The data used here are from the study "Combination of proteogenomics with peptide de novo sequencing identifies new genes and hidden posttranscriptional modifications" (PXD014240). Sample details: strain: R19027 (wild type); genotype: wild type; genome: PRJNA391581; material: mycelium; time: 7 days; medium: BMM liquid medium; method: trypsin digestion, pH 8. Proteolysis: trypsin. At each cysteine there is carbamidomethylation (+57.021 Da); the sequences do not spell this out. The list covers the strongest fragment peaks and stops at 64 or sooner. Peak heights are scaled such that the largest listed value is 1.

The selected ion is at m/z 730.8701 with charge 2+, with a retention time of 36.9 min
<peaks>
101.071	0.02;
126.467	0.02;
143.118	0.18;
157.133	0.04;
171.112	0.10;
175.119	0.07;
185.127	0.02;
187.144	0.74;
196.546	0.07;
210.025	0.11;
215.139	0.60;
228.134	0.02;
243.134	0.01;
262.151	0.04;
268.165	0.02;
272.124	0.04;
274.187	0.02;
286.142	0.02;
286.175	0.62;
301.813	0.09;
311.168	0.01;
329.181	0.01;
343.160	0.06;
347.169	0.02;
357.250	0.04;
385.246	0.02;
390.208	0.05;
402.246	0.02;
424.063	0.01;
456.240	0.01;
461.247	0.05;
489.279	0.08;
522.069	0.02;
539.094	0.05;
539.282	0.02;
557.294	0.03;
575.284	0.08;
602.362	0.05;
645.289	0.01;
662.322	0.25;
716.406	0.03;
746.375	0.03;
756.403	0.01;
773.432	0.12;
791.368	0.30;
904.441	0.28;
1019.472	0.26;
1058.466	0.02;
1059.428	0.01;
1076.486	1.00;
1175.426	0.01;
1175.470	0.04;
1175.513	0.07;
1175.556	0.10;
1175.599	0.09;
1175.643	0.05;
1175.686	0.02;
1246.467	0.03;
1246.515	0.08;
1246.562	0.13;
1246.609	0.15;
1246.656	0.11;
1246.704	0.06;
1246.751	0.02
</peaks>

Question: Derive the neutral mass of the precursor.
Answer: Neutral mass = 2 × (m/z − 1.00728) = 1459.726 Da.

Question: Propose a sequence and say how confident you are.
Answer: TIAVGDLESNAQSR (very high)

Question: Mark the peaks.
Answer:
* 175.119 = y1
* 262.151 = y2
* 390.208 = y3
* 461.247 = y4
* 575.284 = y5
* 662.322 = y6
* 791.368 = y7
* 904.441 = y8
* 1019.472 = y9
* 1076.486 = y10
* 1175.556 = y11
* 1246.609 = y12
* 215.139 = b2
* 286.175 = b3
* 385.246 = b4
* 557.294 = b6
* 645.289 = y6-17
* 1058.466 = y10-18
* 268.165 = b3-18
* 539.282 = b6-18
* 187.144 = a2
* 357.250 = a4
* 143.118 = int(AV-28)
* 157.133 = int(IA-28)
* 171.112 = int(AV)
* 185.127 = int(IA)
* 228.134 = int(AVG)
* 243.134 = int(LE)
* 272.124 = int(VGD)
* 286.142 = int(GDL)
* 343.160 = int(AVGD)
* 101.071 = Q immonium

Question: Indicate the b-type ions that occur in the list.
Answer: b2, b3, b4 and b6.

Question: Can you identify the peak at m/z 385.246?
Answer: The peak at m/z 385.246 is b4: the first 4 residues (TIAV), charge 1+.

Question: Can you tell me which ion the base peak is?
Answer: The peak at m/z 1076.486 is y10: the last 10 residues (GDLESNAQSR), charge 1+.

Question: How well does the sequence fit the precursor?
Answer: The mass error is -0.7 ppm, as the calculated m/z is 730.8706.